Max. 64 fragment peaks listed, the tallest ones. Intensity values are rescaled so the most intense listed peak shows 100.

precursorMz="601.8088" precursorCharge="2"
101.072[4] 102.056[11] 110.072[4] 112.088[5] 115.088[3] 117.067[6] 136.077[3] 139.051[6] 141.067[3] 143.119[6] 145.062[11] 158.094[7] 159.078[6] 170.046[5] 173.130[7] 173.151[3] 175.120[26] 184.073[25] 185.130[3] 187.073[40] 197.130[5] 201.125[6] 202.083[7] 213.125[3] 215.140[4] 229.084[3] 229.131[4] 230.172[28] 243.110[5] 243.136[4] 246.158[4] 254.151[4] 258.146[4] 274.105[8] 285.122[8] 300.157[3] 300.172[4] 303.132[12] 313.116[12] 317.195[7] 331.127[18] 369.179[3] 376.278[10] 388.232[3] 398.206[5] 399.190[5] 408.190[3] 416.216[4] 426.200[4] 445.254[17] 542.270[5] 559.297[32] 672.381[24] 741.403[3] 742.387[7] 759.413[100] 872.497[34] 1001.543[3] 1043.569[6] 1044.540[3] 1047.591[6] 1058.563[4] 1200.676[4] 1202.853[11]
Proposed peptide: GSGEISLNGAAAR
Posterior probability: 99%
PTMs: none; Formula: C48H83N17O19; Theoretical neutral mass: 1201.6051 Da; Matched intensity: 75%; Source protein: Aspartate 1-decarboxylase (panD, Q9ZHI5); Location: 65-77; Species: Cupriavidus necator; Precursor neutral mass: 1201.603 Da
Annotated peaks:
101.072[4] [?] 102.056[11] [imm E] 110.072[4] [?] 112.088[5] [imm R-NH3] 115.088[3] [?] 117.067[6] [a2] 136.077[3] [?] 139.051[6] [?] 141.067[3] [?] 143.119[6] [?] 145.062[11] [b2] 158.094[7] [y1-NH3] 159.078[6] [int GE-CO] 170.046[5] [?] 173.130[7] [int IS-CO] 173.151[3] [?] 175.120[26] [y1] 184.073[25] [b3-H2O] 185.130[3] [?] 187.073[40] [int GE] 197.130[5] [?] 201.125[6] [int IS] 202.083[7] [b3] 213.125[3] [?] 215.140[4] [int EI-CO] 229.084[3] [?] 229.131[4] [y2-NH3] 230.172[28] [?] 243.110[5] [int NGA] 243.136[4] [int EI] 246.158[4] [y2] 254.151[4] [?] 258.146[4] [?] 274.105[8] [int SGE] 285.122[8] [?] 300.157[3] [int GEI] 300.172[4] [y3-NH3] 303.132[12] [a4] 313.116[12] [b4-H2O] 317.195[7] [y3] 331.127[18] [b4] 369.179[3] [?] 376.278[10] [?] 388.232[3] [y4] 398.206[5] [?] 399.190[5] [?] 408.190[3] [?] 416.216[4] [?] 426.200[4] [b5-H2O] 445.254[17] [y5] 542.270[5] [y6-NH3] 559.297[32] [y6] 672.381[24] [y7] 741.403[3] [y8-H2O] 742.387[7] [y8-NH3] 759.413[100] [y8] 872.497[34] [y9] 1001.543[3] [y10] 1043.569[6] [?] 1044.540[3] [?] 1047.591[6] [?] 1058.563[4] [y11] 1200.676[4] [?] 1202.853[11] [?]

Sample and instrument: Organism: Cupriavidus necator H16. Proteins were subjected to digestion with trypsin. The mass spectrometer used for acquisition was Q Exactive. Processing: isotope clusters collapsed and converted to charge 1; other peaks left as measured.